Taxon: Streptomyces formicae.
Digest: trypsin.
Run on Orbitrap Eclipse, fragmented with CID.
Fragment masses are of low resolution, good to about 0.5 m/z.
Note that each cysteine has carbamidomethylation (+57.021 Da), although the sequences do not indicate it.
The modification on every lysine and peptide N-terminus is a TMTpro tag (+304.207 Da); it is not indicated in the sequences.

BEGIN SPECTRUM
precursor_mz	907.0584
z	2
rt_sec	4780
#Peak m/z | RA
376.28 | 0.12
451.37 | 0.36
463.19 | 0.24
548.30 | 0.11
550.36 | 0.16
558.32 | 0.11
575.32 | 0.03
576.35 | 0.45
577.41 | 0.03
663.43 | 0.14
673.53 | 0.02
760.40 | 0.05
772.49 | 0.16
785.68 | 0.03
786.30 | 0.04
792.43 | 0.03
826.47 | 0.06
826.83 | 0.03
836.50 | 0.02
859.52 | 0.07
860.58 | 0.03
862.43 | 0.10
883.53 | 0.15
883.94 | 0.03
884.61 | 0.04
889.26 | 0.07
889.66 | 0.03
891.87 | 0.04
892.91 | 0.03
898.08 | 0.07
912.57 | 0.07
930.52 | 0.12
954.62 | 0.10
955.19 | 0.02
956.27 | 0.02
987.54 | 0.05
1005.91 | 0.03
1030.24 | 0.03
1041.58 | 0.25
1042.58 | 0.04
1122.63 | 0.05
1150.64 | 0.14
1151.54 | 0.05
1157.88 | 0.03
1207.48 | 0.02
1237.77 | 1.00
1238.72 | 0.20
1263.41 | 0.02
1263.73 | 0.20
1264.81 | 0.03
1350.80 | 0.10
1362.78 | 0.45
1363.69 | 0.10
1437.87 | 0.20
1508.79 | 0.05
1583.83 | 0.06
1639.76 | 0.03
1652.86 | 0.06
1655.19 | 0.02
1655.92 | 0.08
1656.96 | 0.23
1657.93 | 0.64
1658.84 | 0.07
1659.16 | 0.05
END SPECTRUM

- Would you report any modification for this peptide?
  No, none.

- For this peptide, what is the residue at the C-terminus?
  Residue: lysine (K).

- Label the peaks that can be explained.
  m/z 451.37: y1 +K
m/z 550.36: y2 +V
m/z 663.43: y3 +L
m/z 826.47: y4 +Y
m/z 883.53: y5 +G
m/z 954.62: y6 +A
m/z 1041.58: y7 +S
m/z 1237.77: y9 +PV
m/z 1350.80: y10 +L
m/z 1437.87: y11 +S
m/z 376.28: b1 +A
m/z 463.19: b2 +S
m/z 576.35: b3 +L
m/z 673.53: b4 +P
m/z 772.49: b5 +V
m/z 859.52: b6 +S
m/z 930.52: b7 +A
m/z 987.54: b8 +G
m/z 1150.64: b9 +Y
m/z 1263.73: b10 +L
m/z 1362.78: b11 +V
m/z 558.32: b3-H2O
m/z 912.57: b7-H2O
m/z 548.30: a3
m/z 898.08: parent-H2O++
m/z 577.41: b3 isotope
m/z 860.58: b6 isotope
m/z 1042.58: y7 isotope
m/z 1151.54: b9 isotope
m/z 1238.72: y9 isotope
m/z 1264.81: b10 isotope
m/z 1363.69: b11 isotope

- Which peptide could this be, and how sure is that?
  ASLPVSAGYLVK
Probability: 99%
Not ruled out: none in contention

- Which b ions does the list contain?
  b1, b2, b3, b4, b5, b6, b7, b8, b9, b10 and b11.